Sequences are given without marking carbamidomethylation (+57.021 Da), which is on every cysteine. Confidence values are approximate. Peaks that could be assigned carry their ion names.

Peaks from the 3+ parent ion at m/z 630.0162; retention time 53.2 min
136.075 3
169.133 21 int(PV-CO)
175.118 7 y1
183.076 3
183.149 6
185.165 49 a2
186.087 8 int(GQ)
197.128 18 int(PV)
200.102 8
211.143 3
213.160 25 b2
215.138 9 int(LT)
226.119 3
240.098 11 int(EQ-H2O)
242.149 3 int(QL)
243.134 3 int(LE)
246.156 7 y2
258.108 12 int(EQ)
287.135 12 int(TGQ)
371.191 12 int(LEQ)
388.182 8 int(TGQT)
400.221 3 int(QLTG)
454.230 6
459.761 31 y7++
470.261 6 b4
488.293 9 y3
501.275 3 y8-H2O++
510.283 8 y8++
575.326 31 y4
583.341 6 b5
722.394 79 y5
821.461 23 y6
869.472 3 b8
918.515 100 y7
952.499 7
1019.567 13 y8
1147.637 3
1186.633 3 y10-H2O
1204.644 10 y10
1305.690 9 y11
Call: VLEQLTGQTPVFSK[GG]AR, firm
Chemical formula: C83H138N24O26
Precursor error: +2.8 ppm
Share of listed intensity explained: 93%
Cleavages seen: 12 of 15
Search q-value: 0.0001
Order taken from the database: V1-L2, E3-Q4, G7-Q8

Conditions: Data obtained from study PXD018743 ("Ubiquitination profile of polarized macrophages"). In terms of species, the sample is from Mus musculus. Recorded for this sample: material: macrophages; treatment: lipopolysaccharide; extract: K-ε-GG ubiquitin remnant peptide enrichment. The peptides result from digestion with trypsin. Spectra were recorded on Q Exactive using HCD fragmentation.